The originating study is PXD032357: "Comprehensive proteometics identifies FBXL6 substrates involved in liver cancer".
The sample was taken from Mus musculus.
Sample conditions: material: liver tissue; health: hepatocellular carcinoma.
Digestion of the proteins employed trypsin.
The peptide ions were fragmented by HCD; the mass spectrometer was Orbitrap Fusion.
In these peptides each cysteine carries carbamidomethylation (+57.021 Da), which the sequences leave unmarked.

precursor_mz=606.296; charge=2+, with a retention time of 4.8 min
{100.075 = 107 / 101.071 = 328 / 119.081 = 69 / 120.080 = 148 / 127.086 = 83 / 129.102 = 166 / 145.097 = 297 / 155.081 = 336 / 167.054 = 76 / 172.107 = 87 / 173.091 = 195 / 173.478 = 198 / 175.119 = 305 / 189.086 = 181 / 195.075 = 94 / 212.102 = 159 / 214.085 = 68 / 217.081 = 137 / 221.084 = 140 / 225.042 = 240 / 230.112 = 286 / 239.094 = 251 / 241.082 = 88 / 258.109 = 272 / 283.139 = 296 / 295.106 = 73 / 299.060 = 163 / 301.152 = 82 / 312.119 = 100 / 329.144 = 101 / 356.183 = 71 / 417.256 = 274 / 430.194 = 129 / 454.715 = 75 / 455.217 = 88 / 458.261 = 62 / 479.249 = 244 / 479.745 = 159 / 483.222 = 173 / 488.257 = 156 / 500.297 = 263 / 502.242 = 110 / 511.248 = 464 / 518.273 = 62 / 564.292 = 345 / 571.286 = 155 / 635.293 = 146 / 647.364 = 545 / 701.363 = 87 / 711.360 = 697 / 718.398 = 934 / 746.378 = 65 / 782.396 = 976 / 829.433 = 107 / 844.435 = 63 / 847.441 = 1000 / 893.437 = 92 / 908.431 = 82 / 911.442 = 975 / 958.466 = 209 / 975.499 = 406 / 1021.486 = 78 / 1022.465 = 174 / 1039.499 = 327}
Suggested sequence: ATQEAFM[Oxidation]K[GG]R
Estimated probability: 0.99
Alternative assignments: none
Molecular formula: C50H82N16O17S
Monoisotopic mass: 1210.5765 Da
Intensity explained: 72%
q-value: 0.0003
Species: Mus musculus
What each peak is:
101.07: imm. Q
120.08: imm. F
145.10: a2
155.08: b2-H2O
173.09: b2
175.12: y1
212.10: internal-TQ-H2O
230.11: internal-TQ
258.11: internal-QE
283.14: b3-H2O
301.15: b3
329.14: internal-QEA
356.18: y4^2+
417.26: y2
430.19: b4
483.22: b5-H2O
500.30: y3-CH4SO
511.25: y7-H2O^2+
564.29: y3
647.36: y4-CH4SO
711.36: y4
718.40: y5-CH4SO
782.40: y5
847.44: y6-CH4SO
893.44: y6-H2O
911.44: y6
975.50: y7-CH4SO
1021.49: y7-H2O
1022.47: y7-NH3
1039.50: y7